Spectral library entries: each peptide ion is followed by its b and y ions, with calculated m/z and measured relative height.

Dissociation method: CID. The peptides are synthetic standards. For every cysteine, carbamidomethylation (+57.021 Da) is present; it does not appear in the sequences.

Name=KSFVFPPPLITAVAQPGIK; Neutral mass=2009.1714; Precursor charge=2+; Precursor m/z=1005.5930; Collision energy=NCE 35
m/e, Rel. Int. [%], assignment
363.203, 2.00, b(3)
414.271, 6.00, y(4)
462.271, 5.00, b(4)
542.330, 2.00, y(5)
555.848, 3.00, y(11) 2+
563.837, 1.00, b(10) 2+
604.374, 2.00, y(12) 2+
609.340, 25.00, b(5)
613.367, 2.00, y(6)
649.879, 1.00, b(12) 2+
652.900, 4.00, y(13) 2+
701.427, 12.00, y(14) 2+
706.392, 4.00, b(6)
712.435, 3.00, y(7)
774.961, 4.00, y(15) 2+
783.472, 4.00, y(8)
803.445, 3.00, b(7)
824.495, 2.00, y(16) 2+
847.487, 5.00, b(16) 2+
875.998, 2.00, b(17) 2+
884.520, 7.00, y(9)
900.498, 3.00, b(8)
932.540, 5.00, b(18) 2+
941.545, 12.00, y(18) 2+
1013.582, 1.00, b(9)
1110.688, 2.00, y(11)
1126.666, 4.00, b(10)
1207.741, 5.00, y(12)
1227.714, 1.00, b(11)
1304.794, 12.00, y(13)
1397.819, 3.00, b(13)
1401.846, 100.00, y(14)
1468.856, 2.00, b(14)
1548.915, 12.00, y(15)
1596.915, 10.00, b(15)
1647.983, 3.00, y(16)

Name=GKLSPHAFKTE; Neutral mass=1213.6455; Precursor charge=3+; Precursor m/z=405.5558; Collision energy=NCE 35
m/e, Rel. Int. [%], assignment
148.060, 15.00, y(1)
186.124, 24.00, b(2)
242.150, 3.00, b(5) 2+
249.108, 9.00, y(2)
299.208, 8.00, b(3)
310.679, 38.99, b(6) 2+
346.198, 10.00, b(7) 2+
366.687, 33.01, y(6) 2+
377.203, 8.00, y(3)
386.240, 13.00, b(4)
415.214, 42.99, y(7) 2+
419.732, 5.00, b(8) 2+
458.730, 28.00, y(8) 2+
483.293, 22.00, b(5)
515.272, 100.00, y(9) 2+
524.271, 18.99, y(4)
534.303, 17.00, b(10) 2+
579.319, 3.00, y(10) 2+
595.309, 35.01, y(5)
620.352, 4.00, b(6)
691.389, 1.00, b(7)
732.367, 3.00, y(6)
829.420, 3.00, y(7)
838.457, 2.00, b(8)

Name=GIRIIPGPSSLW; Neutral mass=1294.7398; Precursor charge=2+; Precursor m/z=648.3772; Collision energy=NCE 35
m/e, Rel. Int. [%], assignment
205.097, 2.00, y(1)
318.181, 2.00, y(2)
327.214, 2.00, b(3)
440.298, 3.00, b(4)
446.274, 2.00, b(9) 2+
489.790, 8.00, b(10) 2+
546.332, 30.00, b(11) 2+
553.382, 100.00, b(5)
563.324, 1.00, y(10) 2+
589.298, 4.00, y(5)
619.866, 4.00, y(11) 2+
707.456, 3.00, b(7)
743.372, 93.99, y(7)
856.456, 3.00, y(8)
891.541, 3.00, b(9)
969.540, 2.00, y(9)
978.573, 5.00, b(10)
1091.657, 14.00, b(11)

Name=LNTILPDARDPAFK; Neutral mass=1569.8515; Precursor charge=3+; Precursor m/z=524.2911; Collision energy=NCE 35
m/e, Rel. Int. [%], assignment
228.134, 13.00, b(2)
329.182, 5.00, b(3)
402.722, 100.00, y(7) 2+
462.271, 18.01, y(4)
508.762, 9.00, y(9) 2+
555.350, 6.00, b(5)
565.304, 45.00, y(10) 2+
621.846, 21.00, y(11) 2+
652.403, 2.00, b(6)
672.370, 87.99, y(12) 2+
729.391, 10.00, y(13) 2+
767.430, 4.00, b(7)

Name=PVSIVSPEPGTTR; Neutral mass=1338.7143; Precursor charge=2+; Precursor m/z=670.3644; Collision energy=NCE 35
m/e, Rel. Int. [%], assignment
197.128, 3.00, b(2)
276.167, 2.00, y(2)
284.160, 9.00, b(3)
379.196, 18.01, y(7) 2+
397.245, 18.01, b(4)
422.712, 2.00, y(8) 2+
472.246, 3.00, y(9) 2+
496.313, 30.00, b(5)
528.788, 1.00, y(10) 2+
531.289, 31.01, y(5)
572.304, 3.00, y(11) 2+
583.345, 30.00, b(6)
621.838, 1.00, y(12) 2+
680.398, 1.00, b(7)
757.384, 83.01, y(7)
809.440, 16.00, b(8)
844.416, 100.00, y(8)
906.493, 1.00, b(9)
943.484, 50.98, y(9)
1056.568, 8.00, y(10)
1064.562, 2.00, b(11)
1143.600, 26.00, y(11)
1165.610, 2.00, b(12)

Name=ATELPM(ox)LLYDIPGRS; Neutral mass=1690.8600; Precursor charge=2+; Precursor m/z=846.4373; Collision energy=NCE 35
m/e, Rel. Int. [%], assignment
302.135, 4.08, b(3)
319.172, 2.04, y(3)
415.219, 7.14, b(4)
416.225, 100.00, y(4)
512.271, 2.04, b(5)
529.309, 19.38, y(5)
639.332, 48.97, y(11) 2+
644.336, 22.45, y(6)
659.307, 3.06, b(6)
695.874, 19.38, y(12) 2+
760.395, 6.12, y(13) 2+
772.391, 11.22, b(7)
793.916, 52.05, b(14) 2+
807.400, 39.79, y(7)
810.919, 11.22, y(14) 2+
885.475, 15.31, b(8)
920.484, 11.22, y(8)
1033.568, 5.10, y(9)
1048.538, 12.24, b(9)
1163.565, 17.35, b(10)
1180.603, 2.04, y(10)
1276.649, 69.38, b(11)
1277.656, 92.87, y(11)
1373.702, 2.04, b(12)
1390.740, 3.06, y(12)

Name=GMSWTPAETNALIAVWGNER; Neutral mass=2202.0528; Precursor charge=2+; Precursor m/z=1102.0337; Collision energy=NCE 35
m/e, Rel. Int. [%], assignment
418.204, 2.00, y(3)
475.226, 22.00, y(4)
563.228, 8.00, b(5)
661.305, 77.98, y(5)
672.357, 1.00, y(12) 2+
731.318, 2.00, b(7)
760.374, 34.01, y(6)
772.397, 2.00, y(14) 2+
820.923, 16.00, y(15) 2+
831.411, 100.00, y(7)
860.361, 4.00, b(8)
871.447, 23.00, y(16) 2+
944.495, 34.01, y(8)
961.408, 4.00, b(9)
964.487, 8.00, y(17) 2+
1008.003, 6.00, y(18) 2+
1057.579, 27.00, y(9)
1073.523, 2.00, y(19) 2+
1075.451, 11.00, b(10)
1128.616, 14.00, y(10)
1146.488, 6.00, b(11)
1242.659, 24.00, y(11)
1259.573, 8.00, b(12)
1343.707, 24.00, y(12)
1372.657, 22.00, b(13)
1443.694, 8.00, b(14)
1472.749, 10.00, y(13)
1542.762, 22.00, b(15)
1543.786, 18.99, y(14)
1640.839, 83.98, y(15)
1728.841, 8.00, b(16)
1741.887, 9.00, y(16)

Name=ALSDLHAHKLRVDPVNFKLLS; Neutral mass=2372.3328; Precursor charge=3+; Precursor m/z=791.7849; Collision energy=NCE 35
m/e, Rel. Int. [%], assignment
387.187, 1.72, b(4)
460.313, 1.72, y(4)
500.271, 1.72, b(5)
607.381, 1.72, y(5)
621.857, 6.90, b(11) 2+
637.330, 6.90, b(6)
644.375, 1.72, y(11) 2+
671.391, 5.17, b(12) 2+
700.917, 3.45, y(12) 2+
708.367, 8.62, b(7)
721.424, 3.45, y(6)
728.905, 100.00, b(13) 2+
764.964, 6.90, y(13) 2+
777.431, 5.17, b(14) 2+
820.493, 3.45, y(7)
826.965, 10.34, b(15) 2+
833.494, 5.17, y(14) 2+
845.426, 5.17, b(8)
869.012, 6.90, y(15) 2+
883.987, 32.74, b(16) 2+
917.545, 41.37, y(8)
937.542, 10.34, y(16) 2+
957.521, 70.66, b(17) 2+
973.521, 3.45, b(9)
994.084, 3.45, y(17) 2+
1021.568, 53.45, b(18) 2+
1051.597, 3.45, y(18) 2+
1078.110, 8.62, b(19) 2+
1086.605, 3.45, b(10)
1095.113, 10.34, y(19) 2+
1456.802, 5.17, b(13)

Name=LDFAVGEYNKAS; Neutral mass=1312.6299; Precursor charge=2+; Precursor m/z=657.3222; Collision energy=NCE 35
m/e, Rel. Int. [%], assignment
229.118, 3.00, b(2)
305.182, 4.00, y(3)
376.187, 8.00, b(3)
384.680, 3.00, y(7) 2+
419.225, 10.00, y(4)
434.214, 3.00, y(8) 2+
447.224, 17.00, b(4)
469.733, 3.00, y(9) 2+
543.267, 13.00, y(10) 2+
546.292, 56.98, b(5)
569.282, 16.00, b(10) 2+
582.288, 34.01, y(5)
600.780, 3.00, y(11) 2+
603.314, 8.00, b(6)
604.801, 100.00, b(11) 2+
711.331, 9.00, y(6)
732.356, 22.00, b(7)
768.352, 79.00, y(7)
867.421, 22.00, y(8)
895.420, 7.00, b(8)
938.458, 10.00, y(9)
1009.463, 8.00, b(9)
1085.526, 7.00, y(10)
1137.557, 18.99, b(10)
1208.595, 7.00, b(11)

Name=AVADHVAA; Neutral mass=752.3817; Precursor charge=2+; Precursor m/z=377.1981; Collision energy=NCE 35
m/e, Rel. Int. [%], assignment
161.092, 2.00, y(2)
171.113, 29.00, b(2)
242.150, 2.00, b(3)
292.145, 1.00, y(6) 2+
332.674, 16.00, b(7) 2+
341.680, 3.00, y(7) 2+
494.236, 3.00, b(5)
512.246, 5.00, y(5)
583.283, 100.00, y(6)
593.304, 6.00, b(6)
664.341, 16.00, b(7)

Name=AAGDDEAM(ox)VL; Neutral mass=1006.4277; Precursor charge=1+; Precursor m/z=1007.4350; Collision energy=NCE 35
m/e, Rel. Int. [%], assignment
378.206, 1.00, y(3)
430.157, 1.00, b(5)
449.243, 2.00, y(4)
559.199, 4.00, b(6)
578.285, 1.00, y(5)
630.237, 8.00, b(7)
693.312, 3.00, y(6)
777.272, 24.00, b(8)
865.361, 9.00, y(8)
876.340, 100.00, b(9)

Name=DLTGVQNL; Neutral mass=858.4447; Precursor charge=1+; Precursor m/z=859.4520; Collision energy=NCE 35
m/e, Rel. Int. [%], assignment
330.166, 4.00, b(3)
374.203, 66.99, y(3)
387.187, 7.00, b(4)
473.272, 7.00, y(4)
486.256, 62.01, b(5)
530.293, 22.00, y(5)
614.314, 83.01, b(6)
631.341, 100.00, y(6)
728.357, 79.98, b(7)
744.425, 6.00, y(7)

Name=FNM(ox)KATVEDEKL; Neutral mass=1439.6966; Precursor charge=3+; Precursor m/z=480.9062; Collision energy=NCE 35
m/e, Rel. Int. [%], assignment
260.197, 8.00, y(2)
262.119, 13.00, b(2)
269.128, 1.00, b(4) 2+
304.647, 4.00, b(5) 2+
317.158, 5.00, y(5) 2+
355.171, 17.00, b(6) 2+
366.692, 13.00, y(6) 2+
389.239, 35.01, y(3)
404.705, 16.00, b(7) 2+
409.154, 9.00, b(3)
417.216, 8.00, y(7) 2+
452.735, 6.00, y(8) 2+
469.226, 37.01, b(8) 2+
504.266, 34.01, y(4)
516.782, 6.00, y(9) 2+
526.740, 45.00, b(9) 2+
537.249, 4.00, b(4)
590.300, 79.98, y(10) 2+
591.261, 46.00, b(10) 2+
608.286, 10.00, b(5)
633.309, 72.02, y(5)
647.321, 100.00, y(11) 2+
655.308, 23.00, b(11) 2+
709.334, 12.00, b(6)
732.377, 14.00, y(6)
808.402, 9.00, b(7)
833.425, 6.00, y(7)
904.462, 2.00, y(8)
937.445, 1.00, b(8)
1181.514, 2.00, b(10)

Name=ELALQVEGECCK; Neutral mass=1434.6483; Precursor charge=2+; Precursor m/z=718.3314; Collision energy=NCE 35
m/e, Rel. Int. [%], assignment
243.134, 5.00, b(2)
307.143, 5.00, y(2)
314.171, 13.00, b(3)
427.255, 9.00, b(4)
467.174, 31.01, y(3)
505.208, 6.00, y(8) 2+
555.314, 13.00, b(5)
561.750, 18.99, y(9) 2+
596.217, 11.00, y(4)
597.268, 14.00, y(10) 2+
653.238, 85.01, y(5)
654.382, 45.00, b(6)
782.281, 100.00, y(6)
783.425, 52.00, b(7)
840.446, 5.00, b(8)
881.349, 93.99, y(7)
969.489, 14.00, b(9)
1009.408, 64.01, y(8)
1122.492, 23.00, y(9)
1129.519, 4.00, b(10)
1193.529, 15.00, y(10)
1289.550, 5.00, b(11)